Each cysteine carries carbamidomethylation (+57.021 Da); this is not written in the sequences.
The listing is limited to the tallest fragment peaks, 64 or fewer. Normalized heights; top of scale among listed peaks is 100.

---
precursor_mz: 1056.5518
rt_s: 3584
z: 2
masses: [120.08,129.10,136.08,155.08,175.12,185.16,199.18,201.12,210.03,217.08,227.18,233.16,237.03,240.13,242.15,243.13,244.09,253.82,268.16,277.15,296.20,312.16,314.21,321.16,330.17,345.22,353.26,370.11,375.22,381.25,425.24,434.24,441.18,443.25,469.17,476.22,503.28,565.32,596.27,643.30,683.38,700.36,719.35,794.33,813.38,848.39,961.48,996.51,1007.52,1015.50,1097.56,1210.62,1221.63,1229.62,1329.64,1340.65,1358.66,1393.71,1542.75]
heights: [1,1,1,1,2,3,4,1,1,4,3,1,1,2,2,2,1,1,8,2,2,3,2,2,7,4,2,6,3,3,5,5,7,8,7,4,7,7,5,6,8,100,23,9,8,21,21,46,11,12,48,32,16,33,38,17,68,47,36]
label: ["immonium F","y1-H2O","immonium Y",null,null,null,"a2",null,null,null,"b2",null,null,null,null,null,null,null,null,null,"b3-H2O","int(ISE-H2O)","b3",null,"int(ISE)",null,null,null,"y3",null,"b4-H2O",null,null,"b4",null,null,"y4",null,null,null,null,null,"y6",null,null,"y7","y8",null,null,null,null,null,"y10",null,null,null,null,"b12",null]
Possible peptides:
1. LISELYGDFILESEQIDK	very likely
Molecular formula: C96H150N20O33
Precursor mass error: +10.2 ppm
Bonds covered: 9 of 17
Protein match: MI domain-containing protein (PPAR00522_LOCUS18291, A0A7S0VHJ9)
Residues: 165-182
Observed mass: 2111.089 Da

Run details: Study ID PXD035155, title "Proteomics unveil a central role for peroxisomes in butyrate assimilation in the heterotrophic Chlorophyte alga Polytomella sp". The biological source of the sample is Polytomella sp. SAG 198.80. Recorded for this sample: strain: SAG 198.80; material: cells; medium: HBP medium with butyrate (1 gC/L); time: exponential growth phase. Enzyme: trypsin. Instrument = Q Exactive HF.